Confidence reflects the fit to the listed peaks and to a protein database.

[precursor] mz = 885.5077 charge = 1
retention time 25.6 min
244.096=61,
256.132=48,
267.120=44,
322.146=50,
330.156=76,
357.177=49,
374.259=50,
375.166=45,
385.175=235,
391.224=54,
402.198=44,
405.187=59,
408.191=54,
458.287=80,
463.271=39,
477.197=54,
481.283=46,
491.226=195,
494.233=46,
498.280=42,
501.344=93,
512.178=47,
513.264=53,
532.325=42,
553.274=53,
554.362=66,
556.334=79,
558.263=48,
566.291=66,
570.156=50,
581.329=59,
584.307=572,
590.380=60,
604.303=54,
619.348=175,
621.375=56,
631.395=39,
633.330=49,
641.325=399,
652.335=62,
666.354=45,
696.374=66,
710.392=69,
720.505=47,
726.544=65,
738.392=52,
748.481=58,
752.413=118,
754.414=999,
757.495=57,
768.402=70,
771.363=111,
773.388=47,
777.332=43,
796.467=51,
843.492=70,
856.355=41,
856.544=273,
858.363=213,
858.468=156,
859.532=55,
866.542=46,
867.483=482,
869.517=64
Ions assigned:
- 501.344: y5+
- 256.132: b3+
- 385.175: b4+
- 513.264: b5+
- 584.307: b6+
- 641.325: b7+
- 754.414: b8+
- 566.291: b6-H2O+
- 357.177: a4+
- 867.483: prec-H2O+
Possible peptides:
* SPAEKAGLL, near certain, 99%
Molecular formula: C39H68N10O13
Share of listed intensity explained: 44%
Cleavages seen: 6 of 8
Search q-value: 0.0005
Protein: Na(+)/H(+) exchange regulatory cofactor NHE-RF1 (NHERF1, O14745)
Protein positions: 46-54
Organism: Homo sapiens

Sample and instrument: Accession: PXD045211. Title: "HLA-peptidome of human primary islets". The sample comes from Homo sapiens. The study asks how interferon-alpha changes the HLA class I peptide repertoire presented by pancreatic beta cells, relevant to type 1 diabetes. This dataset holds the validation arm: HLA-I-bound peptides eluted from untreated primary human islet preparations from two non-diabetic donors, each injected twice. Sample conditions: material: pancreatic islets; clinical group: non-diabetic donor; treatment: none (untreated); extract: HLA class I-bound peptides (W6/32 immunoprecipitation). Digestion protocol: none (no protease). The mass spectrometer used for acquisition was timsTOF SCP.